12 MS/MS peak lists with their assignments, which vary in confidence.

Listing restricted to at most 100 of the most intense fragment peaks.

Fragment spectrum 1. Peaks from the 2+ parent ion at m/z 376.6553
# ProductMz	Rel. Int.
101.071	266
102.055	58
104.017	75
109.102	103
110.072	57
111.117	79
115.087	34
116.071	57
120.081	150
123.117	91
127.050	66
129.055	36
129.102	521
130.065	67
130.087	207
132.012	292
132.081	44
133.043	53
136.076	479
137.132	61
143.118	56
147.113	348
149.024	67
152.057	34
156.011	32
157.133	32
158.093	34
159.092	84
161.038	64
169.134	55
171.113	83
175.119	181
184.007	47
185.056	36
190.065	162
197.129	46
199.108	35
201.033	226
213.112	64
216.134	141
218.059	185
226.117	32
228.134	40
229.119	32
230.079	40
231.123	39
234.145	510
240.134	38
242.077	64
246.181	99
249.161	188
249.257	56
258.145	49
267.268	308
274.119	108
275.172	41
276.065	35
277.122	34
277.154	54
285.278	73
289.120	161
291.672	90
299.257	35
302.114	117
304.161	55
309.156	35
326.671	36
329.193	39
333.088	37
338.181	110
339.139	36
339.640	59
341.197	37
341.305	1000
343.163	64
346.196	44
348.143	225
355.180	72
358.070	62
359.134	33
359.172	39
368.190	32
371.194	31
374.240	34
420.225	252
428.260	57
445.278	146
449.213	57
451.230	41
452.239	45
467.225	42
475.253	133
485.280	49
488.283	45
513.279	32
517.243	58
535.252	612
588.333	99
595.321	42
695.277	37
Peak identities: nothing assigned
Assignment: no reliable match

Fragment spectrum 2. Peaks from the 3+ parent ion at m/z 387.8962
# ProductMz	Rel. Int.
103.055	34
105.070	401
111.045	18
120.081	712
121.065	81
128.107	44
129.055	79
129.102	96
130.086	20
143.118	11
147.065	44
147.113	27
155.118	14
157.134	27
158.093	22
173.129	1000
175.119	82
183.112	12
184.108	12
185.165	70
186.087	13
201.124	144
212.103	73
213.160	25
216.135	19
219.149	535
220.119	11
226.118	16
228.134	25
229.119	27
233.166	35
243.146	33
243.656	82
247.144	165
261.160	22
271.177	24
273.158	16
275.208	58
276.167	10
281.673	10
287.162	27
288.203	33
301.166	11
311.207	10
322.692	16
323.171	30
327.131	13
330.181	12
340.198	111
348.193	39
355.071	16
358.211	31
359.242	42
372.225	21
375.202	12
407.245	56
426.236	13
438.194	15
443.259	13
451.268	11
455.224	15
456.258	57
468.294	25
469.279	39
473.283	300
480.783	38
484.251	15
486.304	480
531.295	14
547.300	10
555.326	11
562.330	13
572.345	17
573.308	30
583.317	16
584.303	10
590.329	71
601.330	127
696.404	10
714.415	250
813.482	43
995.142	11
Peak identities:
  175.119 y1
  288.203 y2
  359.242 y3
  473.283 y4
  572.345 y5
  216.135 b2
  443.259 b4
  590.329 b5
  158.093 y1-NH3
  271.177 y2-NH3
  456.258 y4-NH3
  555.326 y5-NH3
  311.207 b3-H2O
  426.236 b4-NH3
  573.308 b5-NH3
  375.202 int. INF
  120.081 F immonium
Assignment: SKINFVNALR
Match confidence: 98%
Lower-ranked matches: none close
Formula: C52H88N16O14 | Order not fixed by the main ion series: S1-K2, I3-N4
Further peaks fit a co-eluting peptide: SLFVIDPNKK, 3+, precursor 387.56. Ions: y1 147.113, b2 201.124, y2 275.208, b3 348.193, y4 486.304, y5 601.330, y6 714.415, y7 813.482

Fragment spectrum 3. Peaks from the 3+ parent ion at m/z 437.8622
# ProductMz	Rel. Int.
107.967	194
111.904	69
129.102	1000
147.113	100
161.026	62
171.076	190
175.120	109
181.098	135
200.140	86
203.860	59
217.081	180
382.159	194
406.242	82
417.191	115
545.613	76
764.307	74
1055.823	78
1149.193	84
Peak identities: nothing assigned
Assignment: not identified

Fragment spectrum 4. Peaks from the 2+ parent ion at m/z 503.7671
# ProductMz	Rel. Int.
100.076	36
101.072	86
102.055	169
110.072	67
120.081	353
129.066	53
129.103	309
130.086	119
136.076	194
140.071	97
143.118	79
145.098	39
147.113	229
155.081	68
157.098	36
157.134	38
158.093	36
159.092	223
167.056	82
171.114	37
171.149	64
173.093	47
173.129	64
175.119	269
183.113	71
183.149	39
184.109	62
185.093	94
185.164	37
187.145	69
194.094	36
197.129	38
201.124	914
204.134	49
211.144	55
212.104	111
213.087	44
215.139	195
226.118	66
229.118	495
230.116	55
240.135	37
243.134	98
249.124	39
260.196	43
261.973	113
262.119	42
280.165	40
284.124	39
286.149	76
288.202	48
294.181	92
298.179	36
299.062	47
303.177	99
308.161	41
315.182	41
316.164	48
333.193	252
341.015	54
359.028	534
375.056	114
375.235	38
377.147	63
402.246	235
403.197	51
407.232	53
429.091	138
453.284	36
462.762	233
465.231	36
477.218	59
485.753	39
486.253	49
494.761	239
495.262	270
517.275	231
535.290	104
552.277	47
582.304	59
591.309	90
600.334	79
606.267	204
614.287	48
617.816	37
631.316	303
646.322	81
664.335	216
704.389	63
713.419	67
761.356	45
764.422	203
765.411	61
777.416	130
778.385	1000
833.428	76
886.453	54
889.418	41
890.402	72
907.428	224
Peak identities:
  147.113 y1
  260.196 y2
  407.232 y3
  535.290 y4
  664.335 y5
  777.416 y6
  230.116 b2
  129.103 y1-H2O
  130.086 y1-NH3
  600.334 y5-CH4SO
  646.322 y5-H2O
  713.419 y6-CH4SO
  212.104 b2-H2O
  213.087 b2-NH3
  101.072 a1
  494.761 precursor-H2O²⁺
  102.055 E immonium
  495.262 precursor-H2O²⁺ 13C
Assignment: QTIEQM(ox)LK
Match confidence: 90%
Lower-ranked matches: none close
Formula: C42H75N11O15S | Order not fixed by the main ion series: Q1-T2

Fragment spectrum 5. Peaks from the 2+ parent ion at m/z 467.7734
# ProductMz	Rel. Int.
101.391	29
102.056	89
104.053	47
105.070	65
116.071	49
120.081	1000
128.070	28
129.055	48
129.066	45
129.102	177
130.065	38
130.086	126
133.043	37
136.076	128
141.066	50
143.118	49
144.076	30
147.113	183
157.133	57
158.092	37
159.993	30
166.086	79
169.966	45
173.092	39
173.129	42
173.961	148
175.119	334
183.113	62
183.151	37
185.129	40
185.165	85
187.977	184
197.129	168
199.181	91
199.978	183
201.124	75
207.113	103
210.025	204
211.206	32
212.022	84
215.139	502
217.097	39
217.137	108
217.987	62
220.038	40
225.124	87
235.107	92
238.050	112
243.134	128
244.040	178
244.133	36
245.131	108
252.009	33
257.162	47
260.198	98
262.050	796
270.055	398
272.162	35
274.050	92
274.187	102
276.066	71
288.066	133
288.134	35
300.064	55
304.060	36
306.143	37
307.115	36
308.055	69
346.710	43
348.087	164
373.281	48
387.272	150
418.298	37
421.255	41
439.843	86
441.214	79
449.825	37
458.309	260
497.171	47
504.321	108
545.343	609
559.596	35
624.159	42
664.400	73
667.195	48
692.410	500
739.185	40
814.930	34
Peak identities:
  175.119 y1
  274.187 y2
  387.272 y3
  458.309 y4
  545.343 y5
  692.410 y6
  346.710 y6²⁺
  243.134 b2
  158.092 y1-NH3
  257.162 y2-NH3
  225.124 b2-H2O
  102.056 a1
  215.139 a2
  272.162 int. SAL
  288.134 int. FSA-H2O
  306.143 int. FSA
  120.081 F immonium
Assignment: ELFSALVR
Match confidence: 95%
Lower-ranked matches: none close
Formula: C43H71N11O12 | Order not fixed by the main ion series: E1-L2

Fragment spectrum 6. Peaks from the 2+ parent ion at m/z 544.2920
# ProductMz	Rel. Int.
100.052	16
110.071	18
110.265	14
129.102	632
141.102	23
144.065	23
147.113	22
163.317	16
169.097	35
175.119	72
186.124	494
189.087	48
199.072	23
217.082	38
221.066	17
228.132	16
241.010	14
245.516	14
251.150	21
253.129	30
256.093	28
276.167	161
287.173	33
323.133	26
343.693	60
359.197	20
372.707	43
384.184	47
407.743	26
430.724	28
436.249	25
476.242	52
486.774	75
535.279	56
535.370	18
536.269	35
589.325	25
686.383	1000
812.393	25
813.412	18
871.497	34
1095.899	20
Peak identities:
  175.119 y1
  276.167 y2
  476.242 y4
  589.325 y5
  686.383 y6
  343.693 y6²⁺
  407.743 y7²⁺
  871.497 y8
  436.249 y8²⁺
  486.774 y9²⁺
  217.082 b2
  199.072 b2-H2O
  256.093 b3-H2O
  384.184 b4-H2O
  189.087 a2
  535.279 precursor-H2O²⁺
  186.124 int. GK
  287.173 int. TGK
Assignment: DTGKPIAETR
Match confidence: 99%
Lower-ranked matches: none close
Formula: C45H78N14O17 | Order not fixed by the main ion series: A7-E8

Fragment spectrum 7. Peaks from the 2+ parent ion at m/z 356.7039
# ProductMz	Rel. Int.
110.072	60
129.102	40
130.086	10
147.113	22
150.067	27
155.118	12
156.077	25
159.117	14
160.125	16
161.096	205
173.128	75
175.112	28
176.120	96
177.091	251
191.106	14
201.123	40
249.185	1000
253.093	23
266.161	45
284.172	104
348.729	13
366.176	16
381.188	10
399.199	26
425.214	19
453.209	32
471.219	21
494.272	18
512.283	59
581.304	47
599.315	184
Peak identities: nothing assigned
Assignment: no confident match

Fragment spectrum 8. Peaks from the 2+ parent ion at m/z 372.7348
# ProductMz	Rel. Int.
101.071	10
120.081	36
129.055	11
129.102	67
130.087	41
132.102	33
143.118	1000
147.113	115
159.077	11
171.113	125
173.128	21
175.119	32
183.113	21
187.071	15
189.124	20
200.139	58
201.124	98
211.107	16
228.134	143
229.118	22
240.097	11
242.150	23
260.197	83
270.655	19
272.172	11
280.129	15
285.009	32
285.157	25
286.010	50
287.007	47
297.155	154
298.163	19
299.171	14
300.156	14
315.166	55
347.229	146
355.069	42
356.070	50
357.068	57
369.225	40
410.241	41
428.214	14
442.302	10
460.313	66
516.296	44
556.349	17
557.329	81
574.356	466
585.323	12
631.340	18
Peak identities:
  147.113 y1
  260.197 y2
  347.229 y3
  460.313 y4
  574.356 y5
  171.113 b2
  285.157 b3
  129.102 y1-H2O
  130.087 y1-NH3
  442.302 y4-H2O
  556.349 y5-H2O
  557.329 y5-NH3
  143.118 a2
  173.128 int. LS-CO
  183.113 int. LS-H2O
  200.139 int. IN-CO
  201.124 int. LS
  228.134 int. IN
  297.155 int. NLS-H2O
  315.166 int. NLS
Assignment: GINLSIK
Match confidence: 75%
Lower-ranked matches: something else [25%]

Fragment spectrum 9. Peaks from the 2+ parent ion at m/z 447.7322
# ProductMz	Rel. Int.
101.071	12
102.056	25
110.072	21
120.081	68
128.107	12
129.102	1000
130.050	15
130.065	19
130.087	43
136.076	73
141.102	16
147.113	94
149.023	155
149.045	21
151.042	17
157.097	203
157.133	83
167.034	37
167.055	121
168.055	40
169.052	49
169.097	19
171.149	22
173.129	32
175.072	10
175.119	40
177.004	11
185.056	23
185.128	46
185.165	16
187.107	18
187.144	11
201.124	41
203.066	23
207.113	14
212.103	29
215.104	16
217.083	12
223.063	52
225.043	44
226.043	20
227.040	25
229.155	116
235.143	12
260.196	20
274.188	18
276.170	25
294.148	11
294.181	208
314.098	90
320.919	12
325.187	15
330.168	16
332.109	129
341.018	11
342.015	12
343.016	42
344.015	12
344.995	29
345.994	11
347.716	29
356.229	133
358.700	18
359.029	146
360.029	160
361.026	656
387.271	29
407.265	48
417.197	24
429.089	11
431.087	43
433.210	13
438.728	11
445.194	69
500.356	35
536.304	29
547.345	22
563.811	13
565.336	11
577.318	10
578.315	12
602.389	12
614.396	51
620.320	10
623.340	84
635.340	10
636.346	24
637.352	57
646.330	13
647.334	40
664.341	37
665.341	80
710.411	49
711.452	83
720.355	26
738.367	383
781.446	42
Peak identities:
  147.113 y1
  294.181 y2
  407.265 y3
  536.304 y4
  623.340 y5
  738.367 y6
  157.097 b2
  130.087 y1-NH3
  276.170 y2-H2O
  720.355 y6-H2O
  129.102 a2
  438.728 precursor-H2O²⁺
  314.098 int. DSE-H2O
  330.168 int. SEI
  332.109 int. DSE
  445.194 int. DSEI
  102.056 E immonium
  120.081 F immonium
Assignment: GVDSEIFK
Match confidence: 98%
Lower-ranked matches: none close
Formula: C40H63N9O14 | Order not fixed by the main ion series: G1-V2

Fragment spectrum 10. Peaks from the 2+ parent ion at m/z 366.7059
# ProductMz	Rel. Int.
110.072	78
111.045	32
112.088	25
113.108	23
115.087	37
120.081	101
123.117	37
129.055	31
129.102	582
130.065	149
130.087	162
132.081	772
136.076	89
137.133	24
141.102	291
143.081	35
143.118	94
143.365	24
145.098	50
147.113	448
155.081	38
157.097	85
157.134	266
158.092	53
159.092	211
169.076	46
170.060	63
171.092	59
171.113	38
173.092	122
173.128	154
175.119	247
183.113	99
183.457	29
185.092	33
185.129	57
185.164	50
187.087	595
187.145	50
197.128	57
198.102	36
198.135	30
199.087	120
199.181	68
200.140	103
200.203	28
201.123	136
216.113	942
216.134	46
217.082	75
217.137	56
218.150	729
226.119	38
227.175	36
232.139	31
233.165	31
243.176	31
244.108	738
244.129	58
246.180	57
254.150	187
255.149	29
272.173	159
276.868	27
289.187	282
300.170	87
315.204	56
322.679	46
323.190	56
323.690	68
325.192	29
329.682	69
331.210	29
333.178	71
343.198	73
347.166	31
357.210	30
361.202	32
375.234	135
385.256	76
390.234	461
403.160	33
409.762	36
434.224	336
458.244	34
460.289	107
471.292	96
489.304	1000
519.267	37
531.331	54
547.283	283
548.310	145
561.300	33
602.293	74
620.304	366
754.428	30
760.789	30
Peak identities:
  147.113 y1
  218.150 y2
  289.187 y3
  390.234 y4
  489.304 y5
  244.108 b2
  129.102 y1-H2O
  130.087 y1-NH3
  200.140 y2-H2O
  201.123 y2-NH3
  471.292 y5-H2O
  329.682 y6-NH3²⁺
  216.113 a2
  226.119 int. TAA-H2O
  244.129 int. TAA
  343.198 int. VTAA
  159.092 W immonium
Assignment: GWVTAAK
Match confidence: 85%
Lower-ranked matches: something else [15%]
Formula: C34H53N9O9 | Order not fixed by the main ion series: G1-W2

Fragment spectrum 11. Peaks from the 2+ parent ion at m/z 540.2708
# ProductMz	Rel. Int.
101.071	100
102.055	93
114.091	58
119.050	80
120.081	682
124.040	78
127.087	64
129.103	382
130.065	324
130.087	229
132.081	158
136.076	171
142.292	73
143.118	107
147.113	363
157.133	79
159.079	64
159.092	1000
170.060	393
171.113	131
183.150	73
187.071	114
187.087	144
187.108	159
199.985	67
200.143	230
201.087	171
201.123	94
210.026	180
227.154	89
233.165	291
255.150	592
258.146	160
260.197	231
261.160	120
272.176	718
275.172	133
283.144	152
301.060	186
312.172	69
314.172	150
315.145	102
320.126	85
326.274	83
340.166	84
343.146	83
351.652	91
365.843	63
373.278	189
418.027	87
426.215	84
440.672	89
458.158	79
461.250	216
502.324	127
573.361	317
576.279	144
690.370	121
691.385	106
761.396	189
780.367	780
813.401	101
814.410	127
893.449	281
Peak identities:
  147.113 y1
  275.172 y2
  461.250 y3
  576.279 y4
  780.367 y6
  893.449 y7
  129.103 y1-H2O
  130.087 y1-NH3
  258.146 y2-NH3
  272.176 a2
  320.126 int. GFD
  101.071 Q immonium
  120.081 F immonium
  159.092 W immonium
Assignment: WLGFDWQK
Match confidence: 98%
Lower-ranked matches: none close
Formula: C54H70N12O12 | Order not fixed by the main ion series: G3-F4

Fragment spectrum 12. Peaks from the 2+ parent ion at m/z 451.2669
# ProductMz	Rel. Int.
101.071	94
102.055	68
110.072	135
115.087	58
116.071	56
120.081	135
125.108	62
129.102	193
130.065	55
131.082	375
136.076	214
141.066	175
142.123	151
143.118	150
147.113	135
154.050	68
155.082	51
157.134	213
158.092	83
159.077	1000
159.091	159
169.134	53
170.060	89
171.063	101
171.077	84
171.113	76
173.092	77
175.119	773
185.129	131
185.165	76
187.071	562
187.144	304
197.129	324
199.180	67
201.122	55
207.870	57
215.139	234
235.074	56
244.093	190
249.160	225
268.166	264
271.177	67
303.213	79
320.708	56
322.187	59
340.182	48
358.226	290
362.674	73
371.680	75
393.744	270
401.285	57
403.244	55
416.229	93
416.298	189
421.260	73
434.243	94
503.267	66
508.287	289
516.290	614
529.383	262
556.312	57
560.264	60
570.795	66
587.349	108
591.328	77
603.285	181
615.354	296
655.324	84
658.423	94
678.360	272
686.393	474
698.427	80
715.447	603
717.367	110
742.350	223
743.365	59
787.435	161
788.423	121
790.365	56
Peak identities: nothing assigned
Assignment: no peptide assigned

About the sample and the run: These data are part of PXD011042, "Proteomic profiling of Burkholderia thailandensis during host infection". Species listed for the study: Homo sapiens and Burkholderia thailandensis. The study applies BONCAT labelling (azidonorleucine incorporated through an engineered methionyl-tRNA synthetase, then biotin click chemistry and streptavidin enrichment) to Burkholderia thailandensis. It profiles the bacterial proteome during infection of A549 human lung epithelial cells and compares it with bacterial monoculture in LB. Input lysates and enriched eluates were analysed, with three biological replicates per condition for the quantitative comparison. Click reaction with biotin-alkyne and streptavidin enrichment; short SDS-PAGE lane cut into 10 bands, in-gel trypsin digestion; nanoLC C18 coupled to Q Exactive, data-dependent top-15, label-free spectral counting. Digestion was done with trypsin. Mass spectrometer: Q Exactive.